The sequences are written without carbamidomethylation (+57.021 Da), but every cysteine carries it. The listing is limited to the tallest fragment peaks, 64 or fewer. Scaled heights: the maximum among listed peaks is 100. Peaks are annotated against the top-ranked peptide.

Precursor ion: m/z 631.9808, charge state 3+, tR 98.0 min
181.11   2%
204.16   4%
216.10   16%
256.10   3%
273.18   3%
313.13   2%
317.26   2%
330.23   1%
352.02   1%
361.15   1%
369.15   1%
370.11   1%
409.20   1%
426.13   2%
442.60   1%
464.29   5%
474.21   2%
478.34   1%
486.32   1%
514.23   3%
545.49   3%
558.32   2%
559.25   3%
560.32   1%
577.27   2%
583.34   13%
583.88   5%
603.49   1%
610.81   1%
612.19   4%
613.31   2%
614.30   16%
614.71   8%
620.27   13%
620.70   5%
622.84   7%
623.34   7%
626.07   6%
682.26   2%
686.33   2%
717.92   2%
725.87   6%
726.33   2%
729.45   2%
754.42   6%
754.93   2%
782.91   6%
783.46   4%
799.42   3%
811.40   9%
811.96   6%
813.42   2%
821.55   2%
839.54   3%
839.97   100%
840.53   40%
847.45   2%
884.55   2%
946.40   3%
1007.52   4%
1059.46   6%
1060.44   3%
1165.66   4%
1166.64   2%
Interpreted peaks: y5+ = 545.49 | y6+ +H = 682.26 | y11+ = 1165.66 | y11++ = 583.34 | y13++ +WV = 725.87 | y14++ +G = 754.42 | y15++ +G = 782.91 | y16++ +G = 811.40 | y17++ +G = 839.97 | b2+ +SQ = 216.10 | b8+ = 729.45 | b3-NH3+ = 256.10 | b4-NH3+ = 313.13 | b6-H2O+ = 426.13 | b7-H2O+ = 612.19 | y11+ 13C = 1166.64
Interpretation: SQGGGGWVPLAAMHAIADR
Posterior probability: 0.99
PTMs: none
Calculated monoisotopic mass: 1892.9316 Da
Precursor error: -5.8 ppm
Cleavages seen: 8 of 18
Protein match: NADH dehydrogenase [ubiquinone] flavoprotein 2, mitochondrial (AB1Y20_020482, A0AB34JTT0)
Position in protein: 114-132
Neutral mass: 1892.921 Da

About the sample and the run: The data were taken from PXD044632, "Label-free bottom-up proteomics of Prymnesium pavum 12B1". Sample from Prymnesium parvum. The sample: strain: 12B1; material: lyophilized cell pellet; extract: tryptic peptides (urea/SDS lysate). Proteolysis was carried out with trypsin. Peptides were fragmented with CID and the spectra were recorded on Orbitrap Fusion. The fragment scans are low resolution (about ±0.5 m/z).